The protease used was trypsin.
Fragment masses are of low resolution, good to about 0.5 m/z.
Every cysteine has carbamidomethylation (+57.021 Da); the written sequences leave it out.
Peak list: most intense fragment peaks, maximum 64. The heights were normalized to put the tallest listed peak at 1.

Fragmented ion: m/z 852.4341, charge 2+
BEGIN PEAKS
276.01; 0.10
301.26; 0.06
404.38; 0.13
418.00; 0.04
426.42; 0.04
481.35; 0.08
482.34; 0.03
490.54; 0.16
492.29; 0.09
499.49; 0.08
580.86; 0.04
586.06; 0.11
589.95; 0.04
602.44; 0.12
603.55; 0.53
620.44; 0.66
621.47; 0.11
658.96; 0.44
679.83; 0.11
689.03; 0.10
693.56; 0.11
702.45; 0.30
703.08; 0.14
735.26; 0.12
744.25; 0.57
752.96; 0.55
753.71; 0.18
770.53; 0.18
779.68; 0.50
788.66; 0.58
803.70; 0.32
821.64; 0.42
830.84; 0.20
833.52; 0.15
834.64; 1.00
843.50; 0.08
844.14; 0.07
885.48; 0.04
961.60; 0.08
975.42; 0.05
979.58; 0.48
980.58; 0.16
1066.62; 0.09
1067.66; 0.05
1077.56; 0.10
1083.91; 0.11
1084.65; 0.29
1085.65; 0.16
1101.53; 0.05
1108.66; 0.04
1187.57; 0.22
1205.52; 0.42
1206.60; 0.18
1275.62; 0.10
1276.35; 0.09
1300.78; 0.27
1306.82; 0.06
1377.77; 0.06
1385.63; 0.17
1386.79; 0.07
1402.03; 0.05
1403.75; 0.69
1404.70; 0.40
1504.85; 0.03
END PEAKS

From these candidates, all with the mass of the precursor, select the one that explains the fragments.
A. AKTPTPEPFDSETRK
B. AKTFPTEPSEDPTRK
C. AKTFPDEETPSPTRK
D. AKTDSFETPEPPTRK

Result: A, AKTPTPEPFDSETRK. b and y ion matches: 20 for A, 10 for B, 10 for C and 10 for D.

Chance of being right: 99%
Peak identities: y3 (404.38), y5 (620.44), y8 (979.58), y8²⁺ (490.54), y9 (1108.66), y10 (1205.52), y10²⁺ (603.55), y11 (1306.82), y12 (1403.75), y12²⁺ (702.45), y13 (1504.85), y13²⁺ (752.96), b3 (301.26), b5 (499.49), b10 (1084.65), b12 (1300.78), b14²⁺ (779.68), y5-H2O (602.44), y8-H2O (961.60), y10-H2O (1187.57), y12-H2O²⁺ (693.56), b5-H2O (481.35), b10-H2O (1066.62), precursor-H2O²⁺ (843.50), y5 iso1 (621.47), y8 iso1 (980.58), b10 iso1 (1085.65), y10 iso1 (1206.60), y12 iso1 (1404.70)